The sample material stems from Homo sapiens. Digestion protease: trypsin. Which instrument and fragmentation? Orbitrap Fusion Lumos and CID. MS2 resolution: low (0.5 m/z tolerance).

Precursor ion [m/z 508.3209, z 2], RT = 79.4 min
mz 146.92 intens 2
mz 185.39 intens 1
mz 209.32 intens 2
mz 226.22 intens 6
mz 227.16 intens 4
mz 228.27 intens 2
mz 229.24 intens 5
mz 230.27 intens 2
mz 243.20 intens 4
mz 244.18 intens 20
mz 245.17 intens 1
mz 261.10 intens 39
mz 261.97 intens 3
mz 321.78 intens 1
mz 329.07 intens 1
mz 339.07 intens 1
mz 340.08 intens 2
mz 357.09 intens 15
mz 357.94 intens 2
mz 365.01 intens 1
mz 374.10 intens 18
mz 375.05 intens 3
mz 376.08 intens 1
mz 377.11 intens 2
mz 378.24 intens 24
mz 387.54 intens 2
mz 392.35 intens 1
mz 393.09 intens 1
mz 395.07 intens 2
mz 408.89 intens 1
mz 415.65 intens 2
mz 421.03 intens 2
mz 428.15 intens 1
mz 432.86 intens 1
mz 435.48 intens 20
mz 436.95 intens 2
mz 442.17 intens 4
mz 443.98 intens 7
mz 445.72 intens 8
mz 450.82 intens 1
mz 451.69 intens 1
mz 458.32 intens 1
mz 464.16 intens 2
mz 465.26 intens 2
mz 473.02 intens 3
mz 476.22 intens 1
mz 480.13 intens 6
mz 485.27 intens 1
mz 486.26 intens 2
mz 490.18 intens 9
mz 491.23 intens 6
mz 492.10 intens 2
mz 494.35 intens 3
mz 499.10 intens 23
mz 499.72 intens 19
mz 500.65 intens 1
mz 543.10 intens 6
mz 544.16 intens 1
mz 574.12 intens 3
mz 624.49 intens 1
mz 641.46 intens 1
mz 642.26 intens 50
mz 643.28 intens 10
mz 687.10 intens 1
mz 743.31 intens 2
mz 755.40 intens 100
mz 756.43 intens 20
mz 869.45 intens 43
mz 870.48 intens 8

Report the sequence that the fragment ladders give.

The precursor ion at m/z 508.3209 carries charge 2+, so its neutral mass is 1014.627 Da.

y series read C-terminus first; origin at water plus a proton (19.018):
y1 146.92: +127.90 = Q
y2 261.10: +114.18 = N
y3 374.10: +113.00 = L/I
y4 473.02: +98.92 = V
y5 574.12: +101.10 = T
The whole peptide (MH+) lies 441.51 above the last y ion, matching a mass that would fit D + P, or L/I + V, after taking off the terminal +229.16

The b ladder begins at 1.007 (a proton) and is read from the N-terminus:
b2 442.17: +441.16 = a mass that would fit D + P, or L/I + V, after taking off the terminal +229.16
b4 642.26: +200.09 = a mass that would fit A + E, or C + P, or L/I + S, or T + V
b5 755.40: +113.14 = L/I
b6 869.45: +114.05 = N
Step from the last b ion to MH+ less water: 128.17 = Q

Reading, N- to C-terminus: <441.16>TVLNQ (unresolved stretches are given as masses). Any L could be I.

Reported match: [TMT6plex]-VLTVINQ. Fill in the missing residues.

The gap of 441.16 is [TMT6plex]-VL, calculated 441.315.
Its calculated mass is 1014.628 Da, and the precursor gives 1014.627.

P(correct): 0.95
Fragment ions:
146.92 → y(1)
261.10 → y(2)
357.09 → y(3)-NH3
357.94 → y(3)-NH3 M+1
374.10 → y(3)
375.05 → y(3) M+1
442.17 → b(2)
473.02 → y(4)
499.10 → precursor-H2O++
574.12 → y(5)
642.26 → b(4)
643.28 → b(4) M+1
755.40 → b(5)
756.43 → b(5) M+1
869.45 → b(6)
870.48 → b(6) M+1